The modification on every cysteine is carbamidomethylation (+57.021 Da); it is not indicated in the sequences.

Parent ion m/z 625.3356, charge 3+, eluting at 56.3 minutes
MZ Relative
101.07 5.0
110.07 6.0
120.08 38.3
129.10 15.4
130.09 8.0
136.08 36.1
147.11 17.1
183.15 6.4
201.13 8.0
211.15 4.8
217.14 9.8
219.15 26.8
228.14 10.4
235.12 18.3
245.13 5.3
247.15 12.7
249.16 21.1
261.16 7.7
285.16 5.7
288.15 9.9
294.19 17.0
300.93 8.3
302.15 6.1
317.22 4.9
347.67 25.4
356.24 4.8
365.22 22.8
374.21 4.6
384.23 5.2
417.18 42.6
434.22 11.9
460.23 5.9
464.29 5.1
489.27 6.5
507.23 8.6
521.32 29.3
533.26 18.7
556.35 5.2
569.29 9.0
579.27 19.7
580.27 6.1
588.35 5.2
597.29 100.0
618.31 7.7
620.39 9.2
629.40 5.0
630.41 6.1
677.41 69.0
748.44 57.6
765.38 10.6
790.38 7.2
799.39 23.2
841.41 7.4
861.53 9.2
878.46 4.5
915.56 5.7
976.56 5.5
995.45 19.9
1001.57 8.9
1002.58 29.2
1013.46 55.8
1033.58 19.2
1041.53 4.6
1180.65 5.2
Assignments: 110.07 is imm(H), 120.08 is imm(F), 129.10 is y1-H2O, 130.09 is y1-NH3, 136.08 is imm(Y), 147.11 is y1, 217.14 is int PF-CO, 228.14 is int AGV, 235.12 is b2, 245.13 is int PF, 261.16 is y5++, 285.16 is int AGVG, 288.15 is b3-H2O, 294.19 is y2, 302.15 is int PFG, 347.67 is b7++, 365.22 is y3, 417.18 is int PFGD, 434.22 is b5, 460.23 is int PAGAY, 464.29 is y4, 507.23 is b10++, 521.32 is y5, 569.29 is a6, 579.27 is b6-H2O, 597.29 is b6, 620.39 is y6, 677.41 is y7, 748.44 is y8, 841.41 is b8, 861.53 is y9, 976.56 is y10, 995.45 is b10-H2O, 1013.46 is b10, 1033.58 is y11, 1180.65 is y12
Leading candidate: HPAGAYPFGDLAGVGVAFK
Match probability: 0.99
Elemental formula: C89H128N22O23; Monoisotopic mass: 1872.9523 Da; Error: +17.4 ppm; Intensity explained: 74%; Bond coverage: 15 of 18; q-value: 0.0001; Protein match: Single-stranded-DNA-specific exonuclease RecJ (recJ, A0AAW9JRD0); Location: 189-207; Organism: Carnobacterium maltaromaticum; Precursor neutral mass: 1872.985 Da

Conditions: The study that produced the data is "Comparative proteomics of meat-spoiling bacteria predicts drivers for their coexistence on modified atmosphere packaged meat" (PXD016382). Sample details: material: bacterial cells; medium: meat simulation medium; time: exponential growth phase. Proteins were digested with trypsin. Fragmentation: HCD; instrument: Q Exactive HF-X.